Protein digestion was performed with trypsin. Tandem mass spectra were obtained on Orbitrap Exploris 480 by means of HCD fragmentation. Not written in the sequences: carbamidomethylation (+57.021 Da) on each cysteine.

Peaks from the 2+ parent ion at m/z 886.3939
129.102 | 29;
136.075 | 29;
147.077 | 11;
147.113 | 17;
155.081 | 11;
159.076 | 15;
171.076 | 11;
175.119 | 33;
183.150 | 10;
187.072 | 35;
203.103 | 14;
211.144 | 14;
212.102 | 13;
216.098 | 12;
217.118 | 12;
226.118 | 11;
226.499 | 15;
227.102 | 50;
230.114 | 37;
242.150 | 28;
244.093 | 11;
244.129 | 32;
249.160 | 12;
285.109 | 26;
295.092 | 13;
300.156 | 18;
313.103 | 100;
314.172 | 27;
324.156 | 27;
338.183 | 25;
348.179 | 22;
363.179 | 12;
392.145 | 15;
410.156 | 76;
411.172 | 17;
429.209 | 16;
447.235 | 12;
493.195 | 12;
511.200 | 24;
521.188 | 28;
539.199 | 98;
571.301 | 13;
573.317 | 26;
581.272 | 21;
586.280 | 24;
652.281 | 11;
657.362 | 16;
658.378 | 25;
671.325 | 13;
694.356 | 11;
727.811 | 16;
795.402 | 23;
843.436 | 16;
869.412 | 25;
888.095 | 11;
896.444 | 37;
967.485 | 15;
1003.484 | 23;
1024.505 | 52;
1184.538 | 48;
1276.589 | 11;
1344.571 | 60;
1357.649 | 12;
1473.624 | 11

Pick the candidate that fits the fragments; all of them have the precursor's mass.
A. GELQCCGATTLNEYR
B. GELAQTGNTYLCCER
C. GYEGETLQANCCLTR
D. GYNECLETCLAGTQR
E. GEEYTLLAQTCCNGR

A, sequence GELQCCGATTLNEYR. A count of matched b and y ions gives 12 for A, 3 for B, 1 for C, 1 for D and 2 for E.

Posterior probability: 0.99
Fragment ions: [(136.08, "Y immonium"), (159.08, "a2+"), (175.12, "y1+"), (187.07, "b2+"), (212.10, "int. GAT-H2O"), (230.11, "int. GAT"), (300.16, "b3+"), (338.18, "y2+"), (581.27, "y4+"), (694.36, "y5+"), (727.81, "y12-H2O++"), (795.40, "y6+"), (896.44, "y7+"), (967.49, "y8+"), (1024.51, "y9+"), (1184.54, "y10+"), (1344.57, "y11+")]